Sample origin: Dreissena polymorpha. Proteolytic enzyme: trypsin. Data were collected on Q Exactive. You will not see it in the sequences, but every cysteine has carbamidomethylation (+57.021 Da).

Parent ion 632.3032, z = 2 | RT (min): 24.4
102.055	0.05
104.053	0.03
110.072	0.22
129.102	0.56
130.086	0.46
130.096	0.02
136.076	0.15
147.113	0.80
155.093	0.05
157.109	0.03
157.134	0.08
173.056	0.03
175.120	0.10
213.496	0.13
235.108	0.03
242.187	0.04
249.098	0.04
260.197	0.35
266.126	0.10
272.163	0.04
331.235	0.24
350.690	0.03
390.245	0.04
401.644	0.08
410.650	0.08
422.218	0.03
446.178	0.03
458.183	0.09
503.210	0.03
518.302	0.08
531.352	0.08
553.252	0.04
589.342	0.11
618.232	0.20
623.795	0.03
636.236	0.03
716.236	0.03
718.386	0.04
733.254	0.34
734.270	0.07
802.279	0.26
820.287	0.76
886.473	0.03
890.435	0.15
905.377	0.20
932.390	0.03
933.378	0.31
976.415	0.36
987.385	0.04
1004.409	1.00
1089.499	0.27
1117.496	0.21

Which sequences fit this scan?
RCEGDDSIAIK (confident)

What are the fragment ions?
1004.41 b9
147.11 y1
820.29 b7
129.10 y1-H2O
130.09 y1-NH3
976.42 a9
260.20 y2
733.25 b6
933.38 b8
1089.50 y10-H2O
802.28 b7-H2O
331.24 y3
1117.50 b10
905.38 a8
618.23 b5
458.18 b8-H2O++
401.64 b7-H2O++
410.65 b7++
531.35 y5
102.06 imm E
987.39 b9-NH3
242.19 y2-H2O
272.16 internal-SIA
173.06 internal-GD
716.24 b6-NH3
623.80 precursor-NH3++
503.21 b4
446.18 b3